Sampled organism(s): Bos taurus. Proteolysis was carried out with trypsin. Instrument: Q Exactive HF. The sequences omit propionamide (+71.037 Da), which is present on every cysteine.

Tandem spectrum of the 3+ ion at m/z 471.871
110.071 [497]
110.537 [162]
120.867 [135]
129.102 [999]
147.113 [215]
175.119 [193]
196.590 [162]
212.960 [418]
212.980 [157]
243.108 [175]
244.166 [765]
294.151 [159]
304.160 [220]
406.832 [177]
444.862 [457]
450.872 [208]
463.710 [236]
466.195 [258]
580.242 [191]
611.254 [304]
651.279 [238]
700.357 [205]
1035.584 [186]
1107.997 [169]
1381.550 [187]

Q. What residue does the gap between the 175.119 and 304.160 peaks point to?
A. Here the gap is 129.041, a match for glutamate (E) with its residue mass of 129.043.

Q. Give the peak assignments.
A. 175.12 is y1 +R, 304.16 is y2 +E, 580.24 is y4 +M[Oxidation]E, 651.28 is y5 +A, 463.71 is y7++ +M[Oxidation]K, 611.25 is b10-H2O++, 466.20 is parent-NH3+++

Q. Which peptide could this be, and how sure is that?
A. KDEDM[Oxidation]KAM[Oxidation]EER
Estimated confidence: confident, 99%

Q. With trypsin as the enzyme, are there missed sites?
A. 2 in total, after K1 and K6.

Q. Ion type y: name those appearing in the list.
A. y1, y2, y4, y5 and y7.

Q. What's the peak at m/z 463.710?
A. m/z 463.710 is assigned as y7++, that is, the last 7 residues (MKAMEER), charge 2+.

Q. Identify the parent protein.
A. Hook microtubule tethering protein 1 (HOOK1, E1BAT1), residues 595 to 605.